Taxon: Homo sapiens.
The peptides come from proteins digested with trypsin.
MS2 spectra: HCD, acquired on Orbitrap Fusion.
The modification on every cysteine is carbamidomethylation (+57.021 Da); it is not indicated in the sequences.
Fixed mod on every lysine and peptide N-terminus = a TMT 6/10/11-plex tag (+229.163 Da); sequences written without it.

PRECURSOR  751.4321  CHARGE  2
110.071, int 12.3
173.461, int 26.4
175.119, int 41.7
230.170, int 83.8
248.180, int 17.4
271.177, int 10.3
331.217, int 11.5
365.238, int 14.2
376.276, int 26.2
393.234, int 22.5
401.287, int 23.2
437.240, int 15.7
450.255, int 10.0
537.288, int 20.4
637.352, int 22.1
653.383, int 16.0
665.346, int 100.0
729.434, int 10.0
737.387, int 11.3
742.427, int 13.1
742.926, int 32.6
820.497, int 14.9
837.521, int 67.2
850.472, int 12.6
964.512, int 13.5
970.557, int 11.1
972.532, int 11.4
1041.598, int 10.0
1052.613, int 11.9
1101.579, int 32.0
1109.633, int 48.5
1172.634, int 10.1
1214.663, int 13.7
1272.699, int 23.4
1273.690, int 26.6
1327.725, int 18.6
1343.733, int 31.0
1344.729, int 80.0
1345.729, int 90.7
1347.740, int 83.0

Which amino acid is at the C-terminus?
Arginine, written R.

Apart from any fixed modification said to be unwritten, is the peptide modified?
No, nothing to report.

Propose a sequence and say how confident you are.
YGSQPPIELLR [99%]

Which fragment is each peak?
| m/z | ion |
|---|---|
| 175.119 | y(1) |
| 230.170 | cleaved tag |
| 271.177 | y(2)-NH3 |
| 365.238 | a(1) |
| 393.234 | b(1) |
| 401.287 | y(3) |
| 437.240 | int PPIE |
| 450.255 | b(2) |
| 537.288 | b(3) |
| 637.352 | a(4) |
| 665.346 | b(4) |
| 742.427 | precursor-H2O++ |
| 742.926 | precursor-NH3++ |
| 820.497 | y(7)-NH3 |
| 837.521 | y(7) |
| 972.532 | b(7) |
| 1052.613 | y(9) |
| 1101.579 | b(8) |
| 1109.633 | y(10) |
| 1214.663 | b(9) |

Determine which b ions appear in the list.
b1, b2, b3, b4, b7, b8 and b9.